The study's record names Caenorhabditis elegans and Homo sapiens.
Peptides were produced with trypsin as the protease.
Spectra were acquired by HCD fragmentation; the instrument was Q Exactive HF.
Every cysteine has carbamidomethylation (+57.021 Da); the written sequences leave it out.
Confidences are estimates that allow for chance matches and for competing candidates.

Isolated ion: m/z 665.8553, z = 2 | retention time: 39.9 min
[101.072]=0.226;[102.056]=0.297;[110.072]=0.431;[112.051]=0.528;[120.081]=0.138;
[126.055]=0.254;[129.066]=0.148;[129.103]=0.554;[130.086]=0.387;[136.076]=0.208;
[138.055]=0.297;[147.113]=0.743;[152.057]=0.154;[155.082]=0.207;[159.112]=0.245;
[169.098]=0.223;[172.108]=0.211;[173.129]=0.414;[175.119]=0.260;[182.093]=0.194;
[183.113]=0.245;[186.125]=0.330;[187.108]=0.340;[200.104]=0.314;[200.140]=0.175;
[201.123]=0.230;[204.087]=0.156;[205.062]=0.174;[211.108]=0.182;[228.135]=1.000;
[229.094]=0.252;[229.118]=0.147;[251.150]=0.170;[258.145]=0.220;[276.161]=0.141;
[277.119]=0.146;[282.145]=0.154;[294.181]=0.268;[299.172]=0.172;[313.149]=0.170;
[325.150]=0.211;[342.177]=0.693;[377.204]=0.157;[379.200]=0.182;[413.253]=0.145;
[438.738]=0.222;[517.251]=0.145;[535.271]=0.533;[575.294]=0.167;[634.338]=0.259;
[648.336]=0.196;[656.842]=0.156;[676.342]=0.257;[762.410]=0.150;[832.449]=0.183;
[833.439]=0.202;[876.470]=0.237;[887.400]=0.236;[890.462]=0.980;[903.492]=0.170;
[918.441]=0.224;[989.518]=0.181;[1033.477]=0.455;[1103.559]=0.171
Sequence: LNNVGAQVGTTEK, 0.99
Mods: none
Elemental formula: C55H95N17O21
Error: +5.4 ppm
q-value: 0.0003
Protein: RAVE complex protein Rav1 C-terminal domain-containing protein (rbc-1, A0A4V0IKJ4)
Position in protein: 1869-1881
Precursor neutral mass: 1329.696 Da
Fragment matches: imm Q 101.072 | imm E 102.056 | y(1)-H2O 129.103 | y(1)-NH3 130.086 | y(1) 147.113 | a(2) 200.140 | b(2)-NH3 211.108 | b(2) 228.135 | y(2)-H2O 258.145 | AQV internal 299.172 | b(3)-NH3 325.150 | b(3) 342.177 | y(3) 377.204 | y(5) 535.271 | y(6) 634.338 | p-H2O^2+ 656.842 | y(7) 762.410 | y(8) 833.439 | y(9) 890.462 | y(10) 989.518 | y(11) 1103.559
Likely interfering peptide: VSIDNQTGSHFK, charge 2, m/z 666.83; its peaks: b(2) 187.108 | y(2) 294.181 | y(5) 575.294 | y(6) 676.342 | y(8) 918.441 | y(9) 1033.477